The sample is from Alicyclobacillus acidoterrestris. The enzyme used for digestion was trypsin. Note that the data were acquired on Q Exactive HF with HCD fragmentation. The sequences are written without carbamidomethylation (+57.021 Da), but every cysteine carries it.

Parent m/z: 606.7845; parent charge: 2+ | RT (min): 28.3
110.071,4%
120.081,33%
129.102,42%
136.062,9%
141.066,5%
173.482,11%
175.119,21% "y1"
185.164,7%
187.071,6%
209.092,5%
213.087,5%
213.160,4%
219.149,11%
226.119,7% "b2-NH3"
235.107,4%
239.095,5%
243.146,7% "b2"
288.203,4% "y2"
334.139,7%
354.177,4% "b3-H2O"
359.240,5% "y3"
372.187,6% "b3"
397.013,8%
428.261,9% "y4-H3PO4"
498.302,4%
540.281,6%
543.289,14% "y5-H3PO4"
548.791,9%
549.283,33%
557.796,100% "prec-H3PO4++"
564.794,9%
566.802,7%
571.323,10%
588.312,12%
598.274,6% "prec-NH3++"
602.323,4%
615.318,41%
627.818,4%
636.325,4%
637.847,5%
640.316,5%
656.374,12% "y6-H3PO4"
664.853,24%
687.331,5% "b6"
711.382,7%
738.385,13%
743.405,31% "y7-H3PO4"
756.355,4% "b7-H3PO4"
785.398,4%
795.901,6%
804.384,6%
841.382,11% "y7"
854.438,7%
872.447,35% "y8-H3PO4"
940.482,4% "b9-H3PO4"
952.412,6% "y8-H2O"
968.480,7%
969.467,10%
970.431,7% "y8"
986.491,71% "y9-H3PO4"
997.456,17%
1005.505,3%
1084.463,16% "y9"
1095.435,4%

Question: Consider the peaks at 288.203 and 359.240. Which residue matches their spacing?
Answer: The difference is 71.037, which corresponds to alanine (A), residue mass 71.037.

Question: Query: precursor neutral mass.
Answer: (m/z − 1.00728) × 2 = 1211.554 Da.

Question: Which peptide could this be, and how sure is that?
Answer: KNESLDS[Phospho]ALR - almost certain

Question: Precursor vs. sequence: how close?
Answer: Using the theoretical m/z of 606.7846, one obtains an error of -0.2 ppm.